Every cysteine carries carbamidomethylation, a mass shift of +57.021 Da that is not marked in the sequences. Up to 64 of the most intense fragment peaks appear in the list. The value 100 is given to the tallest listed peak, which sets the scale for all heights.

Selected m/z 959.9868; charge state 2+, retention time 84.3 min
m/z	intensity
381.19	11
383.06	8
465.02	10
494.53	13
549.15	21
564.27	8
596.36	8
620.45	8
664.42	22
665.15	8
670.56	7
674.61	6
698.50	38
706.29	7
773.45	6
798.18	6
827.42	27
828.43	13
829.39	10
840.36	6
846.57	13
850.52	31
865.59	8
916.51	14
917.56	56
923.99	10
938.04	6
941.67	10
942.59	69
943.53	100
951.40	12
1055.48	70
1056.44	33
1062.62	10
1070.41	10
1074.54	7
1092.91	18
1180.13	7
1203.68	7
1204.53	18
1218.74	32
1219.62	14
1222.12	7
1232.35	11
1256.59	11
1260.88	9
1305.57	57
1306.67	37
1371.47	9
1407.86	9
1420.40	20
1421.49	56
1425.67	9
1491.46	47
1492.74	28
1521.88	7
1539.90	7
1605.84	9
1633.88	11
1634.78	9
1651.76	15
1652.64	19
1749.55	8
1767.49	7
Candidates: {"LGGSLADSYLDEGFLLDK(+6)": "99%"}
Elemental formula: C80[13C]6H133N19O30
Theoretical neutral mass: 1917.9667 Da
Share of listed intensity explained: 47%
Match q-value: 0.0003
Neutral mass: 1917.959 Da
Fragment ions: y3 (381.19), y4 (494.53), y6 (698.50), y7 (827.42), y8 (942.59), y9 (1055.48), y10 (1218.74), y11 (1305.57), y13 (1491.46), y15++ (846.57), b14 (1425.67), b16 (1651.76), b7-H2O (596.36), b11-H2O (1074.54), b12-H2O (1203.68), b16-H2O (1633.88), y7 13C (828.43), y9 13C (1056.44), y10 13C (1219.62), y11 13C (1306.67), b16-H2O 13C (1634.78), b16 13C (1652.64)

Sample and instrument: Sample organism: Mus musculus. Conditions of this sample: strain: TtT/GF; material: cultured cells; silac mix: vehicle (light) and TGFβ (heavy); fraction: fraction 1. Proteolysis: trypsin. The mass spectrometer used for acquisition was LTQ Orbitrap. Fragment tolerance: 0.5 m/z.